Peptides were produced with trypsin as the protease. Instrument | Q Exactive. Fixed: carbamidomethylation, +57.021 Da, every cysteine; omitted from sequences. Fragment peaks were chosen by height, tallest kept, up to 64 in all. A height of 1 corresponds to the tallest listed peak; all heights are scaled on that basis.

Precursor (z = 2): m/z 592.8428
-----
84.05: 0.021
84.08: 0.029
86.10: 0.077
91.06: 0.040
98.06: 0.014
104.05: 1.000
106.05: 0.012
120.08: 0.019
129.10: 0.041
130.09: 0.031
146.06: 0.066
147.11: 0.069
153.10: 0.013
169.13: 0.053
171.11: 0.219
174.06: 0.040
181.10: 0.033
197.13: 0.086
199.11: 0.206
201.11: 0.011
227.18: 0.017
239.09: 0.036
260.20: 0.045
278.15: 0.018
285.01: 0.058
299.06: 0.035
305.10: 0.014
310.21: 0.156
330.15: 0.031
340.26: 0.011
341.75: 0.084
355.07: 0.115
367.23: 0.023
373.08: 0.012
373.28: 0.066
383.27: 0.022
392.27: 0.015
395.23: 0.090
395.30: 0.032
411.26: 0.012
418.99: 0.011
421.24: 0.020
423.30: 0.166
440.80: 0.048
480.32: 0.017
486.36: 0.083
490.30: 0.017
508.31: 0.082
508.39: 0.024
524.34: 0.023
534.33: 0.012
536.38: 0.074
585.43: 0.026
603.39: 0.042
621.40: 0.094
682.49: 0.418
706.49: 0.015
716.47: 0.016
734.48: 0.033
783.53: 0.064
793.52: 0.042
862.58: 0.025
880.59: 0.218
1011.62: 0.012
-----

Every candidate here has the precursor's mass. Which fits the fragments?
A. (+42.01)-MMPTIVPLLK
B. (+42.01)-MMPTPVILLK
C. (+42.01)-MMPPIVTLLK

B, namely (+42.01)-MMPTPVILLK. Compare the matched b and y ions: 12 for A, 14 for B and 10 for C.

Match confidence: 0.99
Peak labels:
104.05  Imm-M
682.49  y6
171.11  PT-CO internal
880.59  y8
199.11  PT internal
423.30  PVIL internal
310.21  PVI internal
621.40  PTPVIL internal
395.23  PTPV internal
197.13  PV internal
341.75  y6(2+)
486.36  y4
508.31  PTPVI internal
86.10  Imm-L/I
536.38  PVILL internal
147.11  y1
373.28  y3
146.06  a1
783.53  y7
169.13  PV-CO internal
440.80  y8(2+)
260.20  y2
129.10  y1-H2O
174.06  b1
181.10  PT-H2O internal
130.09  y1-NH3
330.15  MPT internal
84.08  Imm-K-NH3
585.43  y5
862.58  y8-H2O
383.27  y7-H2O(2+)
227.18  IL internal
392.27  y7(2+)
305.10  b2
411.26  TPVI internal
1011.62  y9
340.26  ILL internal